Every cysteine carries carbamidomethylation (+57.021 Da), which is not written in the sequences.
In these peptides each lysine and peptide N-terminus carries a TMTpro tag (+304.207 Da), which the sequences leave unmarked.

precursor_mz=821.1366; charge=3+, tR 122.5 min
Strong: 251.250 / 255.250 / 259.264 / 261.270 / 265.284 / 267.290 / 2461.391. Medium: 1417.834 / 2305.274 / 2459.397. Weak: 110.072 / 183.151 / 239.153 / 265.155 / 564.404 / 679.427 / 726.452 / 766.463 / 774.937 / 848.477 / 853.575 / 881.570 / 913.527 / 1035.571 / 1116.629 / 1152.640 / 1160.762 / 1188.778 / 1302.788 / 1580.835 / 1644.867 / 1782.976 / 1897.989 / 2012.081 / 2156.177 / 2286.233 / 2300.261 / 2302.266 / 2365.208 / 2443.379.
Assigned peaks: {"y2 +LK": 564.40, "y3 +D": 679.43, "y4 +S": 766.46, "y5 +F": 913.53, "y11": 1580.84, "y13(2+) +GK": 1035.57, "b3 +SGK": 881.57, "b6 +PPI": 1188.78, "b7 +N": 1302.79, "b8 +D": 1417.83, "b9(2+) +M": 774.94, "b10(2+) +F": 848.48, "b11 +S": 1782.98, "b12 +D": 1897.99, "a3": 853.58, "a6": 1160.76, "parent": 2461.39}
Candidates, best first:
1. SGKPPINDMFSDLK (confidence 90%)
PTMs: only the fixed ones
Chemical formula: C92[13C]21H184N20[15N]6O31S
Explained intensity: 27%
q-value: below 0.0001
Protein's organism: Cricetulus griseus

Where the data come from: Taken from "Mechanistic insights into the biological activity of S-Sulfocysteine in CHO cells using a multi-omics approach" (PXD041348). The sample under study is from Cricetulus griseus. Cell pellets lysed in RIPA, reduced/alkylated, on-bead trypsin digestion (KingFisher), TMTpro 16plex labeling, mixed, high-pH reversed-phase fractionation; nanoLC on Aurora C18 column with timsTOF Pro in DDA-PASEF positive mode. Recorded for this sample: run type: fraction series; strain: CHO-K1 GS; material: cells; extract: tryptic peptides, high pH reversed-phase fraction; fraction: fraction 4. The proteins were cleaved with trypsin. Data were collected on timsTOF Pro.